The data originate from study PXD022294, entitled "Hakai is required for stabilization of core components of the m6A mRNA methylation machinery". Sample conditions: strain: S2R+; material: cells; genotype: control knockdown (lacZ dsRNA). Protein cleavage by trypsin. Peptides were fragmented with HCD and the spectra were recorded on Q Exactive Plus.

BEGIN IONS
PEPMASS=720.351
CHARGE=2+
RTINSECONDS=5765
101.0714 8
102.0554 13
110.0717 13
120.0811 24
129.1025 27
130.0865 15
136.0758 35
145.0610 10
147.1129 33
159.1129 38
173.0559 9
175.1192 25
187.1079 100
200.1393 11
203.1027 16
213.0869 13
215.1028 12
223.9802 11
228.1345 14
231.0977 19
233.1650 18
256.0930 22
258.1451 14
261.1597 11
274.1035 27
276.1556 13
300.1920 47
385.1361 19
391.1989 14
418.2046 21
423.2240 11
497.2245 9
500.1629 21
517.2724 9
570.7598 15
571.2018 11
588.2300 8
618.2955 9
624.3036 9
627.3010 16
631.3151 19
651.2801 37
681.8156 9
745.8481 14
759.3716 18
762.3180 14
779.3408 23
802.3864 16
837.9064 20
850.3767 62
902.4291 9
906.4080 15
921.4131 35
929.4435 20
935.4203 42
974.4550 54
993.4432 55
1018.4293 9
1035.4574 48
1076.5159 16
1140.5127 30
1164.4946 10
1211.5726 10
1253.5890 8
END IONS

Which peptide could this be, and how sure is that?
SVLFSM[Oxidation]QNVNER - very high, 99%

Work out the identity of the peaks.
101.0714 (immonium Q); 102.0554 (immonium E); 120.0811 (immonium F); 159.1129 (a2); 175.1192 (y1); 187.1079 (b2); 300.1920 (b3); 418.2046 (y3); 497.2245 (y8 2+); 517.2724 (y4); 570.7598 (y9 2+); 618.2955 (y10-H2O 2+); 627.3010 (y10 2+); 631.3151 (y5); 759.3716 (y6); 906.4080 (y7); 929.4435 (y8-CH4SO); 993.4432 (y8); 1076.5159 (y9-CH4SO); 1140.5127 (y9); 1253.5890 (y10)

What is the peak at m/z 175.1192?
Assignment for m/z 175.1192: y1, i.e. the last residue (R), charge 1+.

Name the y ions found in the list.
y1, y3, y4, y5, y6, y7, y8, y9 and y10.

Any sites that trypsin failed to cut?
There are none.

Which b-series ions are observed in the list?
b2 and b3.